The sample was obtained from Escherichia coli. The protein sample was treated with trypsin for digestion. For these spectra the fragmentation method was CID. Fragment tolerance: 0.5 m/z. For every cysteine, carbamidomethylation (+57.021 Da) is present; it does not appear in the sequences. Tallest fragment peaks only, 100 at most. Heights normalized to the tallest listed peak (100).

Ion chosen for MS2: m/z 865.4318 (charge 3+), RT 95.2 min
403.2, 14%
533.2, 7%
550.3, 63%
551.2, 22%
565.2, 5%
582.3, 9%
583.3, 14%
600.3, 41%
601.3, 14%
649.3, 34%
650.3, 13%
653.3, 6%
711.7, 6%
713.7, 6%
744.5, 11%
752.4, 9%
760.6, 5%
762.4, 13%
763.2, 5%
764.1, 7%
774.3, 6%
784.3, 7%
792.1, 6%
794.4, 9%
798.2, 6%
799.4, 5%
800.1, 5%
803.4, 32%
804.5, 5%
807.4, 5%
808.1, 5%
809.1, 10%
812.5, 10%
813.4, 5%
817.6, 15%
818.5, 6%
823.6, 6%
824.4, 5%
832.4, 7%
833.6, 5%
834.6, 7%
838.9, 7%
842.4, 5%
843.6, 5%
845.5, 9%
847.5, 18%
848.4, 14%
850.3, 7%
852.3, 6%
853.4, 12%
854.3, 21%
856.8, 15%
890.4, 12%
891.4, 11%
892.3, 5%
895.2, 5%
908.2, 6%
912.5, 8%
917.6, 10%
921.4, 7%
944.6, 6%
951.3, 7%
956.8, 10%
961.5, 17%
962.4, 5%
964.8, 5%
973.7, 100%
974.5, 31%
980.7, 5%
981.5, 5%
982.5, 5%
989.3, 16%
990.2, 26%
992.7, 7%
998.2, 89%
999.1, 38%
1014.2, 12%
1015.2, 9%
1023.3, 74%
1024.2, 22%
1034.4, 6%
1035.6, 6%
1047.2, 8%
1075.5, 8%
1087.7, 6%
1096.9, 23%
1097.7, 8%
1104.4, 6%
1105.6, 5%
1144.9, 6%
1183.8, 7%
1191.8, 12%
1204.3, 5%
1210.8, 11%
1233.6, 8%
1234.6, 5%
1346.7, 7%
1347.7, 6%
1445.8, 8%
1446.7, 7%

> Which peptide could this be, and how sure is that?
IDSGNIPSQYTESQLAQLVFNNR (very high)

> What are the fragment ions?
403.2 = y3, 550.3 = y4, 649.3 = y5, 762.4 = y6, 890.4 = y7, 961.5 = y8, 998.2 = y17++, 600.3 = b6, 784.3 = b8, 912.5 = b9, 1075.5 = b10, 653.3 = b12++, 817.6 = b15++, 973.7 = b18++, 1023.3 = b19++, 1096.9 = b20++, 1210.8 = b22++, 533.2 = y4-NH3, 744.5 = y6-H2O, 582.3 = b6-H2O, 583.3 = b6-NH3, 1014.2 = b19-H2O++, 551.2 = y4 13C, 601.3 = b6 13C, 650.3 = y5 13C, 763.2 = y6 13C, 962.4 = y8 13C

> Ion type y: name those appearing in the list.
y3, y4, y5, y6, y7, y8 and y17.

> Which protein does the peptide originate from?
Peptide transporter CstA (cstA, P15078), residues 621 to 643.